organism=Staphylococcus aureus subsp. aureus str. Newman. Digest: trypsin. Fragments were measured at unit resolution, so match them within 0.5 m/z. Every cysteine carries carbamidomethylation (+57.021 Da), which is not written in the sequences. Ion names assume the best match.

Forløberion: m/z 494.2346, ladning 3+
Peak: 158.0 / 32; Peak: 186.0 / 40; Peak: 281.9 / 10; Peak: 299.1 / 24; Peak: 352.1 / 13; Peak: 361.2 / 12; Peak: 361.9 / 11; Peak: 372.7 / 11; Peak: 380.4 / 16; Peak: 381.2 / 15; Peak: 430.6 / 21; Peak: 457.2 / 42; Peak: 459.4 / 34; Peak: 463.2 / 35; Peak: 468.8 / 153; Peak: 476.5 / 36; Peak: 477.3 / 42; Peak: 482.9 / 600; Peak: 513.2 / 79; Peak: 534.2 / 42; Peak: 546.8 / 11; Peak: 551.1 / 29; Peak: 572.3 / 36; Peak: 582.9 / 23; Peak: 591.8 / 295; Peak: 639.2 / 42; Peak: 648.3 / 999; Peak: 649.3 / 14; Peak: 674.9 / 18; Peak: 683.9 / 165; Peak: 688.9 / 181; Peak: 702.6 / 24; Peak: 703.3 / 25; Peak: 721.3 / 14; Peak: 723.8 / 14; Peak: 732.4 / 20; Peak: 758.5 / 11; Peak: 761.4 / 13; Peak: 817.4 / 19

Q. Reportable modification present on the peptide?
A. Modifications to report: none.

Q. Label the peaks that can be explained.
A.
457.2  y(3)+
572.3  y(4)+
703.3  y(5)+
591.8  y(9)++
648.3  y(10)++
683.9  y(11)++
186.0  b(2)+
299.1  b(3)+
551.1  b(5)+
513.2  b(9)++
582.9  y(9)-H2O++
158.0  a(2)+

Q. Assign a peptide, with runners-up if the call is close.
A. NALDHLNMDYFK (secure, 99%)

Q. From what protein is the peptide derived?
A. FMN-dependent NADPH-azoreductase (azo1, Q50H63), residues 93 to 104 (not unique: other genes encoding it, 4).

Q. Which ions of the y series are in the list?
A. y3, y4, y5, y9, y10 and y11.

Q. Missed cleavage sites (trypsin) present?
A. No, none.

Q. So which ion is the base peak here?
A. At m/z 648.3 the ion is y(10)++, which denotes the last 10 residues (LDHLNMDYFK), charge 2+.